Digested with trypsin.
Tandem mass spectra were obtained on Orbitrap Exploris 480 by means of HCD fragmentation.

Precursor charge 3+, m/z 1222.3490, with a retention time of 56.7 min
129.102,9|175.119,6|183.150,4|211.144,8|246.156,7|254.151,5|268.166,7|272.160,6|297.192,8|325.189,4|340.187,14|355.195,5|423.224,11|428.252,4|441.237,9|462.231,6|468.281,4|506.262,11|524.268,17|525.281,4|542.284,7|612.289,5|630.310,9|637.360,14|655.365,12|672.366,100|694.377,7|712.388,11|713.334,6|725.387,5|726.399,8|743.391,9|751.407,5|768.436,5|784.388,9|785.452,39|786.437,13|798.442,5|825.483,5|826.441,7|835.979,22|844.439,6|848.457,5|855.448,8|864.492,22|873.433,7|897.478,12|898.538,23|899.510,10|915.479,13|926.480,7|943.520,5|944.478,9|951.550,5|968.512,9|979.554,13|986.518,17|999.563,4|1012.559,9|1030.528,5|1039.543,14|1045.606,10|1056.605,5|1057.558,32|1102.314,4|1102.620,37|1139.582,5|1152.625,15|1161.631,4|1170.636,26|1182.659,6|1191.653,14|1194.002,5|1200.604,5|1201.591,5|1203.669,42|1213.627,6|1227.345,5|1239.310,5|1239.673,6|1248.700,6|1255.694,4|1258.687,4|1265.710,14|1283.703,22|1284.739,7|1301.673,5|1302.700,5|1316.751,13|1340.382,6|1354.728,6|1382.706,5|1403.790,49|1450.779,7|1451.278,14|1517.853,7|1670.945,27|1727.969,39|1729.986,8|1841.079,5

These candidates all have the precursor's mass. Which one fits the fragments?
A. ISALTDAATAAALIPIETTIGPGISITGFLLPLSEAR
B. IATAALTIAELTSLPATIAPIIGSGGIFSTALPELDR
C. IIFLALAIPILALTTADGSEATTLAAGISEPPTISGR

A, i.e. ISALTDAATAAALIPIETTIGPGISITGFLLPLSEAR.

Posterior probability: 99%
Marked peaks:
175.12	y1
246.16	y2
462.23	y4
785.45	y7
898.54	y8
1045.61	y9
1102.62	y10
1203.67	y11
1316.75	y12
1403.79	y13
1670.95	y16
835.98	y16^2+
1727.97	y17
864.49	y17^2+
1841.08	y18
1191.65	y23^2+
272.16	b3
672.37	b7
743.39	b8
844.44	b9
915.48	b10
986.52	b11
1057.56	b12
1170.64	b13
1283.70	b14
768.44	y7-17
1182.66	y23-18^2+
254.15	b3-18
468.28	b5-18
725.39	b8-18
826.44	b9-18
897.48	b10-18
968.51	b11-18
1039.54	b12-18
1152.63	b13-18
1265.71	b14-18
183.15	internal IP-28
211.14	internal IP
268.17	internal IGP
325.19	internal IGPG
340.19	internal PIE
355.20	internal PGIS
441.24	internal PIET
542.28	internal PIETT
655.37	internal PIETTI